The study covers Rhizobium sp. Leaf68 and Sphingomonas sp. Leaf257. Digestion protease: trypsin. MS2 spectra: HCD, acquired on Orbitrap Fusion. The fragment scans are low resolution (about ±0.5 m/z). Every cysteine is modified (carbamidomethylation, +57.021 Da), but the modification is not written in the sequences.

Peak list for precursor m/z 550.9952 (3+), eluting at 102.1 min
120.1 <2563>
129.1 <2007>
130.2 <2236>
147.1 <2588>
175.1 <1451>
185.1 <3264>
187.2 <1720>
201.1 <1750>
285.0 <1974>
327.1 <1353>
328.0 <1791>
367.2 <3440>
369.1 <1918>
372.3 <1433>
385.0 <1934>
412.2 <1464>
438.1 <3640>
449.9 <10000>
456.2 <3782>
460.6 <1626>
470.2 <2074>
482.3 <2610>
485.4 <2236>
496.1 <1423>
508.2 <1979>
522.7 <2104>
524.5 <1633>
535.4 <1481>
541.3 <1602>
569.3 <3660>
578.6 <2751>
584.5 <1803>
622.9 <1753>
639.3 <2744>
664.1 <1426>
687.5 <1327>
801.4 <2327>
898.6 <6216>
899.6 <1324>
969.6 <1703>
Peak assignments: y8++ = 449.9, y8 = 898.6, b5 = 456.2, b6 = 569.3, b4-H2O = 367.2, y1 = 147.1, y7 = 801.4, y9++ = 485.4, y1-H2O = 129.1, b2 = 201.1, y3++ = 187.2, y9 = 969.6, b14-H2O++ = 687.5, y8 13C = 899.6
Top hit: EALAAIIAPDDVVLIK
Match confidence: high, 99%
Monoisotopic mass: 1649.9604 Da | Explained intensity: 46% | Bonds covered: 8 of 15 | Precursor neutral mass: 1649.964 Da